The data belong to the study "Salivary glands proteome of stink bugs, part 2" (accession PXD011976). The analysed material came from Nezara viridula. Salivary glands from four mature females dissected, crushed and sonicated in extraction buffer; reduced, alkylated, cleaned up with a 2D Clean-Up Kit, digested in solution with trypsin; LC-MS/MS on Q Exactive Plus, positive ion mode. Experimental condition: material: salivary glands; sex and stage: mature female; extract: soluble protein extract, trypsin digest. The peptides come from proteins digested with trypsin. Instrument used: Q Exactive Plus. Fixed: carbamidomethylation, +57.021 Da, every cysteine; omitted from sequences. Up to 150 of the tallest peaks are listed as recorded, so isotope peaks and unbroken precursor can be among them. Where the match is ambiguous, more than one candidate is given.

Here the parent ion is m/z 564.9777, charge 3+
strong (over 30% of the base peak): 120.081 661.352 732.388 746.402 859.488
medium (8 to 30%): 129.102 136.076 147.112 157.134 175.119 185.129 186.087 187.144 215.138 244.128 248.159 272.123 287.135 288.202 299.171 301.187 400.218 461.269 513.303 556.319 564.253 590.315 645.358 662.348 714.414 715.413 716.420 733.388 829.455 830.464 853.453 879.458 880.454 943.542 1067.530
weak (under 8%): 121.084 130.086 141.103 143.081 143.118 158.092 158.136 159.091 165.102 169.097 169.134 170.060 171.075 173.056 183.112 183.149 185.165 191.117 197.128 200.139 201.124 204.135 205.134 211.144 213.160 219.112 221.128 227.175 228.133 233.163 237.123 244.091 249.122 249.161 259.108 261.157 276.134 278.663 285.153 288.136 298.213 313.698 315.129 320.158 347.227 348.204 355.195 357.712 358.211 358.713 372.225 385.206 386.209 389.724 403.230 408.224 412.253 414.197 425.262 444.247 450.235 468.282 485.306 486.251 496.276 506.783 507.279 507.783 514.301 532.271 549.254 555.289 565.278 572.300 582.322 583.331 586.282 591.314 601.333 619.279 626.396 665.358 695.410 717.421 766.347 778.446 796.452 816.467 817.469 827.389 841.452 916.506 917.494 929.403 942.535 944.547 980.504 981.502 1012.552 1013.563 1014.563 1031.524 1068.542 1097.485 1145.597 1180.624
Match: ITGQIISTFAAENVTK
Estimated confidence: near certain
PTMs: none | Chemical formula: C75H125N19O25 | Calculated monoisotopic mass: 1691.9094 Da | Precursor mass error: +1.1 ppm | Bonds covered: 13 of 15 | From protein: Uncharacterized protein (NEZAVI_LOCUS2683, A0A9P0EB79) | Measured neutral mass: 1691.911 Da | Residues the ladder does not order: I1-T2, G3-Q4
Identified fragments: 147.112: y1, 248.159: y2, 347.227: y3, 461.269: y4, 590.315: y5, 661.352: y6, 732.388: y7, 879.458: y8, 980.504: y9, 1067.530: y10, 1180.624: y11, 215.138: b2, 400.218: b4, 513.303: b5, 626.396: b6, 129.102: y1-18, 130.086: y1-17, 444.247: y4-17, 572.300: y5-18, 197.128: b2-18, 496.276: b5-17, 695.410: b7-18, 796.452: b8-18, 1014.563: b10-18, 187.144: a2, 372.225: a4, 485.306: a5, 272.123: int(AAE), 287.135: int(TGQ), 299.171: int(GQI), 315.129: int(AEN), 320.158: int(TFA), 412.253: int(GQII), 414.197: int(AENV), 120.081: F immonium, 121.084: F immonium 13C, 249.161: y2 13C, 288.136: int(TGQ) 13C, 591.314: y5 13C, 733.388: y7 13C, 880.454: y8 13C, 981.502: y9 13C, 1068.542: y10 13C